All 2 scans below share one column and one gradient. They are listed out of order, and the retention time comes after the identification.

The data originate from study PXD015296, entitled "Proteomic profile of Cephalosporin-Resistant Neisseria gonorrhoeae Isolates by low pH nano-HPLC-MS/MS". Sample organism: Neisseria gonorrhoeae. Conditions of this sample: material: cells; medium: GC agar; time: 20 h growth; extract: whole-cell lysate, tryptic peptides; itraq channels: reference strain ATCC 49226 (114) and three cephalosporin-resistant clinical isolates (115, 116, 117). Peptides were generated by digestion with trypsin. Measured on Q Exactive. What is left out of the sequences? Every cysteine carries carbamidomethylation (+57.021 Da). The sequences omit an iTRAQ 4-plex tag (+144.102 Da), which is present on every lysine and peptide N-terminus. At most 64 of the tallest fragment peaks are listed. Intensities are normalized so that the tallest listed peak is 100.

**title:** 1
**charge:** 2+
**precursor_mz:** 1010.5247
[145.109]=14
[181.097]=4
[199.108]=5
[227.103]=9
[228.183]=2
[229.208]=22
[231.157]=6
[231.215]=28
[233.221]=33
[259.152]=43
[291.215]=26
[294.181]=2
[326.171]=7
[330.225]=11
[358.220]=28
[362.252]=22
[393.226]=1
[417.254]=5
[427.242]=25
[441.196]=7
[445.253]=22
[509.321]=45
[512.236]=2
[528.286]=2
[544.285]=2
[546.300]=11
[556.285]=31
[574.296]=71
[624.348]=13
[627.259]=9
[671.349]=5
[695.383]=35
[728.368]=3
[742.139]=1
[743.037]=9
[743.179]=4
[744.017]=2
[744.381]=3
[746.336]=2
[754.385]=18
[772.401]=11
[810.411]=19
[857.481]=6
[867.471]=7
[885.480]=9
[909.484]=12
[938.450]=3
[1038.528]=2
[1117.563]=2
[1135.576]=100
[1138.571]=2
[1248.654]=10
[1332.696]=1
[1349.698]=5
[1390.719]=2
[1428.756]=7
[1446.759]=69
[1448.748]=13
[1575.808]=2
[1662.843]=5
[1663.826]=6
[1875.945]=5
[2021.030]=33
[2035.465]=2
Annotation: y9 = 1135.576, b4 = 574.296, y12 = 1446.759, y3 = 509.321, b1 = 259.152, y5 = 695.383, b4-H2O = 556.285, b2 = 358.220, y1 = 291.215, b3-H2O = 427.242, y2 = 362.252, b3 = 445.253, y6 = 810.411, b6-H2O = 754.385, tag ion = 145.109, y4 = 624.348, y7 = 909.484, a2 = 330.225, a4 = 546.300, b6 = 772.401, y10 = 1248.654, internal PEVDAD = 627.259, internal EP = 227.103, b7 = 885.480, internal PEVD = 441.196, b7-H2O = 867.471, y12-H2O = 1428.756, internal PEV = 326.171, a1 = 231.157, a7 = 857.481, y14 = 1662.843, a3 = 417.254, internal PT = 199.108, b5 = 671.349, y11 = 1349.698, internal PT-H2O = 181.097, y8 = 1038.528, y9-H2O = 1117.563, internal PEVDA = 512.236, y13 = 1575.808
Proposed peptide: NVSEPTLPEVDADFAK (99%)
Retention time: 69.5 min

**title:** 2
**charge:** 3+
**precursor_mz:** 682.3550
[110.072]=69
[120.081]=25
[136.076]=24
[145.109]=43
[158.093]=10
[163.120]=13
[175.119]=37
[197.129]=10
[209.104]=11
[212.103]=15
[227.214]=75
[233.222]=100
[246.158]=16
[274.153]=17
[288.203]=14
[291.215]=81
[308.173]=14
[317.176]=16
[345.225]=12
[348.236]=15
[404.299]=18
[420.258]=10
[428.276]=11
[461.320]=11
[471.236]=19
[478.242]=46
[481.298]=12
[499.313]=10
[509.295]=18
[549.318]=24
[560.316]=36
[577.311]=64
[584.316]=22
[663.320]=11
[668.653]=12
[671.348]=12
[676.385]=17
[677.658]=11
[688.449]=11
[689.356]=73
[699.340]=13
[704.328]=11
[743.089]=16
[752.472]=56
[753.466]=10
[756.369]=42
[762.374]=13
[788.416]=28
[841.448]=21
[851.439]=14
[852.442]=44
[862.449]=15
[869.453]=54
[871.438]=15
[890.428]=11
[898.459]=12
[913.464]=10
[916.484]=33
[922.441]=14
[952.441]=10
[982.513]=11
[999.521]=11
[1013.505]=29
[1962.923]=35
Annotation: y6 = 689.356, b6 = 869.453, tag ion = 145.109, b5 = 756.369, y1 = 175.119, y5 = 560.316, y8 = 916.484, imm Y = 136.076, b3 = 584.316, b2 = 471.236, b1 = 308.173, b6-H2O = 851.439, y2 = 288.203, b4 = 699.340, y6-H2O = 671.348, y9-CH4SO = 999.521, y1-NH3 = 158.093
Proposed peptide: YYLN(deam)GLLM(ox)QVEGSQLR (99%)
Retention time: 89.0 min